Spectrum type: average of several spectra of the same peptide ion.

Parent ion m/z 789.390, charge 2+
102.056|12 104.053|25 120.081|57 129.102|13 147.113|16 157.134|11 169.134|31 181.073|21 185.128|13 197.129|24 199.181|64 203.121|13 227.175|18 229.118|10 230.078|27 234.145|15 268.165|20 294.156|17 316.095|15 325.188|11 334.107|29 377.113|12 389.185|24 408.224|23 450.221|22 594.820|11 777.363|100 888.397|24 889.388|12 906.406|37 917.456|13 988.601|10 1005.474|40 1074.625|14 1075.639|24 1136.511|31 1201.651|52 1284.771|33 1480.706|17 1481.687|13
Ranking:
1) VAGTLMVEPTESESK (99%)
Chemical formula: C66H112N16O26S
Matched intensity: 38%
Cleavages seen: 7 of 14
Organism: Escherichia coli
Explained peaks: 147.113 y1; 234.145 y2; 450.221 y4; 777.363 y7; 389.185 y7++; 906.406 y8; 1005.474 y9; 1136.511 y10; 129.102 y1-H2O; 888.397 y8-H2O; 889.388 y8-NH3; 102.056 immonium E; 104.053 immonium M

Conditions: This sample is of Escherichia coli origin. Dissociation method: HCD.